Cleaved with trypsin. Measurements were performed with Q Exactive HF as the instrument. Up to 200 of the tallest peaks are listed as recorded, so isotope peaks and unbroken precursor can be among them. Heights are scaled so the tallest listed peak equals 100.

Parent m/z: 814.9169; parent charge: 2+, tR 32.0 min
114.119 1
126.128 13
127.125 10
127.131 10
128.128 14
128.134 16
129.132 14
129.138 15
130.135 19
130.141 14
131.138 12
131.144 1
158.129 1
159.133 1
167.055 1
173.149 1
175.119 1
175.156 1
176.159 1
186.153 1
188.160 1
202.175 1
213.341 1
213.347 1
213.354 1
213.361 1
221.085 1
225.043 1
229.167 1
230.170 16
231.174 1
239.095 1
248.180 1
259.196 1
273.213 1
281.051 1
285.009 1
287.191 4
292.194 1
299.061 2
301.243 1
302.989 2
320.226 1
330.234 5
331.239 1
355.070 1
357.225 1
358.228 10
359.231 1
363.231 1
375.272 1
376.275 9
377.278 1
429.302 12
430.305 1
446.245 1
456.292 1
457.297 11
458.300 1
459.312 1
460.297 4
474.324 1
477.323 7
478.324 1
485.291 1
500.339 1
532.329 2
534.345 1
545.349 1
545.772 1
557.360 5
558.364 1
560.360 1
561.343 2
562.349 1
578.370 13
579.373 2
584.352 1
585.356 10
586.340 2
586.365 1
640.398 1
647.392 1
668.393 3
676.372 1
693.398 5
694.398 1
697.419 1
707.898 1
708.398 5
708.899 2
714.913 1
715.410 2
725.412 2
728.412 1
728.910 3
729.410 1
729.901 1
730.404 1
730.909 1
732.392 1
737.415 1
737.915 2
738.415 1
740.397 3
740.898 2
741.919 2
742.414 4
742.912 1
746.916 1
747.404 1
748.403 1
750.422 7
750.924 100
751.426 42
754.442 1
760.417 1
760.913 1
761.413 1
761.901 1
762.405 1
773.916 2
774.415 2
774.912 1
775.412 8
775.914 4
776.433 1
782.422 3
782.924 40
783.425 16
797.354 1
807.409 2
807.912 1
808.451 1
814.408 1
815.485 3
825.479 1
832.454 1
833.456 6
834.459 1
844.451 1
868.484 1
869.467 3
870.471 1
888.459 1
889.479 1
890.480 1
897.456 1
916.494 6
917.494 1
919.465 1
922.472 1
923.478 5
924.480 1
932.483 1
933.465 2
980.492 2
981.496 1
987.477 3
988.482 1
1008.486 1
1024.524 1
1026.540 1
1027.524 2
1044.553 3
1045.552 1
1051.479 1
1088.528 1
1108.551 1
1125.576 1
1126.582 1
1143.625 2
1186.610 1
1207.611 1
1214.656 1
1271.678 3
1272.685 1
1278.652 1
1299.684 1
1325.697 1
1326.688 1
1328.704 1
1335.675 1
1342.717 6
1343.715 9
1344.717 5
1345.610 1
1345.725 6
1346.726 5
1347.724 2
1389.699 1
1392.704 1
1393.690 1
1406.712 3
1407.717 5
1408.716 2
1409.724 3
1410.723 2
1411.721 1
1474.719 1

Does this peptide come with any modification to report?
Yes. Reportable: a TMT 6/10/11-plex tag on the N-terminus, oxidation on M5, oxidation on M7 and a TMT 6/10/11-plex tag on K11.

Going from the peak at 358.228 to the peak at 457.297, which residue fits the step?
The residue mass of valine (V) is 99.068, which matches the gap of 99.069.

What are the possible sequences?
[TMT6plex]-GAVQM[Oxidation]GM[Oxidation]DTTK[TMT6plex]
Probability correct: 99%

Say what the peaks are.
y(1)	376.275
y(2)	477.323
y(3)	578.370
y(4)	693.398
y(6)	897.456
b(1)	287.191
b(2)	358.228
b(3)	457.297
b(4)	585.356
b(5)	732.392
b(8)	1051.479
y(2)-18	459.312
y(2)-17	460.297
y(3)-18	560.360
y(3)-17	561.343
y(4)-17	676.372
y(5)-64	776.433
y(6)-64	833.456
y(7)-64	980.492
y(8)-64	1108.551
y(9)-64	1207.611
y(10)-64	1278.652
b(5)-64	668.393
b(6)-64	725.412
b(8)-64	987.477
b(9)-64	1088.528
a(1)	259.196
a(2)	330.234
a(3)	429.302
a(4)	557.360
precursor-64^2+	782.924
whole tag	230.170
tag reporter	126.128
tag reporter	127.125
tag reporter	127.131
tag reporter	128.128
tag reporter	128.134
tag reporter	129.132
tag reporter	129.138
tag reporter	130.135
tag reporter	130.141
tag reporter	131.138
tag reporter	131.144
whole tag isotope	231.174
a(2) isotope	331.239
b(2) isotope	359.231
y(1) isotope	377.278
a(3) isotope	430.305
b(3) isotope	458.300
y(2) isotope	478.324
a(4) isotope	558.364
y(3)-17 isotope	562.349
y(3) isotope	579.373
y(4) isotope	694.398
precursor-64^2+ isotope	783.425
y(6)-64 isotope	834.459
y(7)-64 isotope	981.496
b(8)-64 isotope	988.482

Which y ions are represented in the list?
y1, y2, y3, y4 and y6.